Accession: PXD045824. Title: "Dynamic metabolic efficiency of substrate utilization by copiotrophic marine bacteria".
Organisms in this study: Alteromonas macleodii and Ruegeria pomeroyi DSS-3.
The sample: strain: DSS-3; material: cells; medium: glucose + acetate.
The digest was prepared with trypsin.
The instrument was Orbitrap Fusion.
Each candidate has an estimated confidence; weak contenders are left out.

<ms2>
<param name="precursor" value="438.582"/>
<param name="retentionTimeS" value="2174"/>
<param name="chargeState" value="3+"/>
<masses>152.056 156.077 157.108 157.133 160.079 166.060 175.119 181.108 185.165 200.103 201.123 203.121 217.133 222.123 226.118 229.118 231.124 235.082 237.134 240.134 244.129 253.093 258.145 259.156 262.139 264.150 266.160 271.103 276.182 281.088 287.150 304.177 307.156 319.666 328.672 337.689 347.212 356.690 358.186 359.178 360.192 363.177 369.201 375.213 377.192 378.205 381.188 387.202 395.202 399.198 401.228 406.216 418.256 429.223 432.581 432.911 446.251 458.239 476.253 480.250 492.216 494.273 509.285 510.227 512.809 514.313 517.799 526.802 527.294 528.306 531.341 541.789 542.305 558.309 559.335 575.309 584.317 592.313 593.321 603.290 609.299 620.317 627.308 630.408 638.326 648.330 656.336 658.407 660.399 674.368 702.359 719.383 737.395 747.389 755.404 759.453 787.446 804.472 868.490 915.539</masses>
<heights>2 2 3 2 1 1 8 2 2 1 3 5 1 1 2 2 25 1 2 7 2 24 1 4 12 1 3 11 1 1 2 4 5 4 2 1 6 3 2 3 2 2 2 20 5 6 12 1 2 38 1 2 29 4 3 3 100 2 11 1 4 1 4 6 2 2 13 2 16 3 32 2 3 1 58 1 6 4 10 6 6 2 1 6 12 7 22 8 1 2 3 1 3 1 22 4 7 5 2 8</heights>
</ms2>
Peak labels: y3 2+ (200.103), int. VE-CO (201.123), int. VE (229.118), int. EK-H2O (240.134), y2-H2O (244.129), int. HD (253.093), int. EK (258.145), y2 (262.139), y4 2+ (264.150), int. KH (266.160), a2 (276.182), b2-NH3 (287.150), b2 (304.177), y5-H2O 2+ (319.666), y5 2+ (328.672), b3-NH3 (358.186), y6-H2O 2+ (369.201), b3 (375.213), int. EKH-H2O (377.192), y6 2+ (378.205), y3-H2O (381.188), int. EKH (395.202), y3 (399.198), a4 (418.256), b4-NH3 (429.223), parent-H2O 3+ (432.581), parent-NH3 3+ (432.911), b4 (446.251), int. VEKH (494.273), y4-H2O (509.285), int. EKHD (510.227), b9-H2O 2+ (517.799), b9 2+ (526.802), y4 (527.294), a5 (531.341), b5-NH3 (542.305), b5 (559.335), b10-H2O 2+ (575.309), b10 2+ (584.317), a6 (630.408), y5-H2O (638.326), y5 (656.336), b6 (658.407), y6-H2O (737.395), y6 (755.404), a7 (759.453), b7 (787.446), y7 (868.490), b8 (915.539)
Assignment: RFAAIVEKHDK (99%)
PTMs: none
Bonds covered: 9 of 10
Source protein: Uncharacterized protein (SPO3325, Q5LN87)
Location: 344-354
Taxon: Ruegeria pomeroyi
Order not fixed by the main ion series: R1-F2